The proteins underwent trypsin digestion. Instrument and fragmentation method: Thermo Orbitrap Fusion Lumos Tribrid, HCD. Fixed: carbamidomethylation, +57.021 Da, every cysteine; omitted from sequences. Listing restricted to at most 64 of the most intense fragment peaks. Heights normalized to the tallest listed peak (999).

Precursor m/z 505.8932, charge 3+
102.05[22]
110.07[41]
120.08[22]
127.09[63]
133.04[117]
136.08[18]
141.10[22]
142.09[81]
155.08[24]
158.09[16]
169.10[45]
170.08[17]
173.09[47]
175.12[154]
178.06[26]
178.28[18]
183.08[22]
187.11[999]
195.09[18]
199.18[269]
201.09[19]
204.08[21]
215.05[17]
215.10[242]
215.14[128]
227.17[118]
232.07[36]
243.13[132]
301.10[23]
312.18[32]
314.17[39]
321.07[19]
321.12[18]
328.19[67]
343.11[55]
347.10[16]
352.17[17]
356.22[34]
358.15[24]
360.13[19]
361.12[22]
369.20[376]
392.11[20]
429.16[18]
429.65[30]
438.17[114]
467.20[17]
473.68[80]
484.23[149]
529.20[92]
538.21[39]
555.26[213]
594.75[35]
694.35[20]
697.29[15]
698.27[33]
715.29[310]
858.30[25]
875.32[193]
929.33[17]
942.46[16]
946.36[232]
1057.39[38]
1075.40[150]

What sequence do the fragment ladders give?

With m/z 505.8932 and charge 3+, the precursor has a neutral mass of 1514.658 Da.

y ladder as read from the C-terminus, with water plus a proton (19.018) as the base:
y1 175.12: +156.10 = R
y2 312.18: +137.06 = H
y3 369.20: +57.02 = G
y4 484.23: +115.03 = D
y5 555.26: +71.03 = A
y6 715.29: +160.03 = C(+57.02)
y7 875.32: +160.03 = C(+57.02)
y8 946.36: +71.04 = A
y9 1075.40: +129.04 = E
Remainder from the last y ion to MH+: 440.27 = an unresolved gap

b ladder (N-terminus first), start = proton (1.007):
b2 215.10: +214.09 = a gap that fits D + V (order open)
b3 328.19: +113.09 = L/I

Across the two ladders, b 328.19 to the complement of y 1075.40: 113.08 = L/I

Combined: [214.09]LLEACCADGHR. These steps give only the mass of each gap. L = Leu or Ile.

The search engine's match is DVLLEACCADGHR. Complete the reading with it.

- DV: calculated 214.095, observed 214.09
Whole peptide: calculated 1514.661 Da, measured 1514.658.

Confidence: firm, 99%
Fragment annotation: 102.05 [immonium E]; 110.07 [immonium H]; 133.04 [immonium C(cam)]; 158.09 [y1-NH3]; 173.09 [internal EA-CO]; 175.12 [y1]; 183.08 [internal EA-H2O]; 187.11 [a2]; 195.09 [internal GH]; 199.18 [internal LL-CO]; 201.09 [internal EA]; 204.08 [internal AC-CO]; 215.10 [b2]; 215.14 [internal LE-CO]; 227.17 [internal LL]; 232.07 [internal AC]; 243.13 [internal LE]; 312.18 [y2]; 314.17 [internal LEA]; 321.07 [internal CC]; 328.19 [b3]; 343.11 [internal EAC-H2O]; 347.10 [internal CAD]; 352.17 [y3-NH3]; 356.22 [internal LLE]; 358.15 [y6²⁺]; 361.12 [internal EAC]; 369.20 [y3]; 392.11 [internal ACC]; 429.16 [y7-H2O²⁺]; 429.65 [y7-NH3²⁺]; 438.17 [y7²⁺]; 467.20 [y4-NH3]; 473.68 [y8²⁺]; 484.23 [y4]; 529.20 [y9-H2O²⁺]; 538.21 [y9²⁺]; 555.26 [y5]; 594.75 [y10²⁺]; 697.29 [y6-H2O]; 698.27 [y6-NH3]; 715.29 [y6]; 858.30 [y7-NH3]; 875.32 [y7]; 929.33 [y8-NH3]; 946.36 [y8]; 1057.39 [y9-H2O]; 1075.40 [y9]